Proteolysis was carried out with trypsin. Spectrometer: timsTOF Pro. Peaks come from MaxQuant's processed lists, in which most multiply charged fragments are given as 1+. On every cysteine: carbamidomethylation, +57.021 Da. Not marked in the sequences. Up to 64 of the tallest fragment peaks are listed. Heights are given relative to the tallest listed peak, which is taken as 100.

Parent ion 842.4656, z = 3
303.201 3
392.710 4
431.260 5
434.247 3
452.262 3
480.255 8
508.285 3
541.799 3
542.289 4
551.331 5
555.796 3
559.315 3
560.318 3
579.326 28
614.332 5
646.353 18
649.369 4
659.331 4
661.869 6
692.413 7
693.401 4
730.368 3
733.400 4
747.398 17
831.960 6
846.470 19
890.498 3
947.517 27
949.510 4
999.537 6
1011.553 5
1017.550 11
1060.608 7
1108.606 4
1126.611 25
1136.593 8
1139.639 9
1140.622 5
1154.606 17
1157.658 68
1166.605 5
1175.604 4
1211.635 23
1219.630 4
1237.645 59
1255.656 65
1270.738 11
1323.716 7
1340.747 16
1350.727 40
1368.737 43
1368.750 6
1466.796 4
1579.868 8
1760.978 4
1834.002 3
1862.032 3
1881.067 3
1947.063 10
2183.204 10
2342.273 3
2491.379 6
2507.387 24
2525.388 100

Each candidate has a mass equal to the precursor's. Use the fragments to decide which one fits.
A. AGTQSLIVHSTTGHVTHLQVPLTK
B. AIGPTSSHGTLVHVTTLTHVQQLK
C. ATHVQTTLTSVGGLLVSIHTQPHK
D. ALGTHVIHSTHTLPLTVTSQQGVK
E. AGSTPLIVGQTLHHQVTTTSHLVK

Answer: D
The matched b and y ions number 1 for A, 0 for B, 3 for C, 22 for D and 1 for E.

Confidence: very high, 99%
Fragment annotation: y3 (303.201), y4 (431.260), a5 (452.262), b5 (480.255), y5-NH3 (542.289), a6 (551.331), y5 (559.315), b6 (579.326), y6 (646.353), b7 (692.413), y7-NH3 (730.368), b14++ (733.400), y7 (747.398), y8 (846.470), y9 (947.517), b10-H2O (999.537), b10 (1017.550), y10 (1060.608), a11 (1126.611), b11-H2O (1136.593), y11-H2O (1139.639), b22++ (1140.622), b11 (1154.606), y11 (1157.658), b12-H2O (1237.645), b12 (1255.656), y12 (1270.738), a13 (1340.747), b13-H2O (1350.727), b13 (1368.737), b17-H2O (1760.978), y17 (1834.002), b18-H2O (1862.032), y18 (1947.063), y20 (2183.204), p (2525.388)